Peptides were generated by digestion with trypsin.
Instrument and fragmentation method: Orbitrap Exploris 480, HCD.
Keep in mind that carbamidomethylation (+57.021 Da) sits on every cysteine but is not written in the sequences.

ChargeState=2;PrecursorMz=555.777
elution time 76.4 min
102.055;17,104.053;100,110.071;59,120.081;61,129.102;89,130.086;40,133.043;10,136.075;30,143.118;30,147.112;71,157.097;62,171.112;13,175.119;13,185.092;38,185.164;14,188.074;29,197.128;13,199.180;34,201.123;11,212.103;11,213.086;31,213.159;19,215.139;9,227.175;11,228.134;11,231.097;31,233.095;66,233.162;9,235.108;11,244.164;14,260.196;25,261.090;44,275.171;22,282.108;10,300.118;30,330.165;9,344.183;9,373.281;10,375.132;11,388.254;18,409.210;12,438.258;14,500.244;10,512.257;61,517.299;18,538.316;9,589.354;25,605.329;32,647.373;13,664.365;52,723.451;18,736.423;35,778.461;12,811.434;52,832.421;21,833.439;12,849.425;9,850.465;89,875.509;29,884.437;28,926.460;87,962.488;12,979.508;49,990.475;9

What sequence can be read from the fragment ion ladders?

For the precursor at m/z 555.777 in charge state 2+, the neutral mass is 1109.539 Da.

y series, C-terminal residue first, counted from water plus a proton (19.018):
y1 147.112: +128.094 = K
y? 275.171: +128.059 = a gap (could be Q, or A + G, in either order)
y? 388.254: +113.083 = L/I
y? 517.299: +129.045 = E
y? 664.365: +147.066 = F
y? 811.434: +147.069 = F
y? 926.460: +115.026 = D
From the end of the y ladder to the whole peptide (MH+): 184.09 = a gap (could be P + S, in either order)

Here is the b series, read from the N-terminus and starting from a proton (1.007):
b2 185.092: +184.085 = a gap (could be P + S, in either order)
b3 300.118: +115.026 = D

Combined: <184.085>DFFEL<128.059>K. These steps give only the mass of each gap. Each L may be isoleucine.

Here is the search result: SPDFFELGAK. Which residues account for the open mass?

SP weighs 184.085, for the gap of 184.085.
GA weighs 128.059, for the gap of 128.059.
Total: 1109.539 Da calculated, 1109.539 Da from the precursor.

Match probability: 0.99
Peak labels: 102.055 immonium E; 120.081 immonium F; 129.102 y1-H2O; 130.086 y1-NH3; 147.112 y1; 157.097 a2; 185.092 b2; 201.123 y2-NH3; 275.171 y3; 282.108 b3-H2O; 300.118 b3; 388.254 y4; 512.257 y9 2+; 517.299 y5; 664.365 y6; 811.434 y7; 926.460 y8
Probable co-eluting peptide: MENFSELIK, 2+, precursor 555.78. Ions: 260.196 y2; 261.090 b2; 373.281 y3; 375.132 b3; 589.354 y5; 736.423 y6; 850.465 y7; 979.508 y8